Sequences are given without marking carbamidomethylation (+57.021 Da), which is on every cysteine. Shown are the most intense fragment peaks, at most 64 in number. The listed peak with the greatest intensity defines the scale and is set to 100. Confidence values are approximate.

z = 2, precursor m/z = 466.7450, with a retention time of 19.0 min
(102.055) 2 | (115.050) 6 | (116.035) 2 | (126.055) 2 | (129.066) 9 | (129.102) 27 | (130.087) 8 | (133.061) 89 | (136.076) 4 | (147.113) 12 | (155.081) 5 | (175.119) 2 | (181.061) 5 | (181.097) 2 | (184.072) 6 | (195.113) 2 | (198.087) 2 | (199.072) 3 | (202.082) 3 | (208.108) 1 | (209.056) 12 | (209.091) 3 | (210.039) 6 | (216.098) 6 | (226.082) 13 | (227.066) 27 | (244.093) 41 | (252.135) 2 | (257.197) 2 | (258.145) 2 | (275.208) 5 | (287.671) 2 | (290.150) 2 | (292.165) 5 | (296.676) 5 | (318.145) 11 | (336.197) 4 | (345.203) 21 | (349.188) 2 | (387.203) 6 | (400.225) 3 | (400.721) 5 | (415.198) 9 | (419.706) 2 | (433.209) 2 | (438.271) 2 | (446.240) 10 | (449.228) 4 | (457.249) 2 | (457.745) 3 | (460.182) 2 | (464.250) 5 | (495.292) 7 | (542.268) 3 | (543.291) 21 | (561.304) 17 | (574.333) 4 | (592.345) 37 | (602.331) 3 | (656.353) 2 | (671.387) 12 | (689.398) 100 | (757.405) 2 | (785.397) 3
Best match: DQPPGYKK (confidence 99%)
Mods: none
Molecular formula: C42H65N11O13
Monoisotopic mass: 931.4763 Da
Precursor error: -0.9 ppm
Matched intensity: 63%
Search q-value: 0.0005
Source protein: Maltase-glucoamylase (MGAM, O43451)
Protein's organism: Homo sapiens
Measured neutral mass: 931.475 Da
Order not shown by the fragments: D1-Q2
Fragment assignments:
y6: 689.40
b2: 244.09
y5: 592.35
b2-NH3: 227.07
y1-H2O: 129.10
y6++: 345.20
int PPGYK: 543.29
b2-H2O: 226.08
y1: 147.11
int PGY: 318.15
int PGYK: 446.24
int PPGY: 415.20
y1-NH3: 130.09
y4: 495.29
a2: 216.10
y7-NH3++: 400.72
int YK: 292.17
y2: 275.21
int PG: 155.08
y5++: 296.68
imm Y: 136.08
precursor-H2O++: 457.75
int PPG: 252.14
y3: 438.27
y2-H2O: 257.20
int PP: 195.11
int GYK: 349.19

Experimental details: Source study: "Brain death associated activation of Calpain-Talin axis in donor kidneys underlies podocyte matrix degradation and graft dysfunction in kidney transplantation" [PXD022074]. This one is from Homo sapiens. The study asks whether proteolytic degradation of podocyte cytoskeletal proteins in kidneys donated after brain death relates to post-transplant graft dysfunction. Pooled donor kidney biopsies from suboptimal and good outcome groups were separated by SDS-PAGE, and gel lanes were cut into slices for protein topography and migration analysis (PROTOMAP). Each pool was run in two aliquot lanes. Sample details: run type: fraction series; material: kidney cortex biopsy, pooled; fraction: gel slice 03. Digestion of the proteins employed trypsin. Acquisition was done on Q Exactive HF.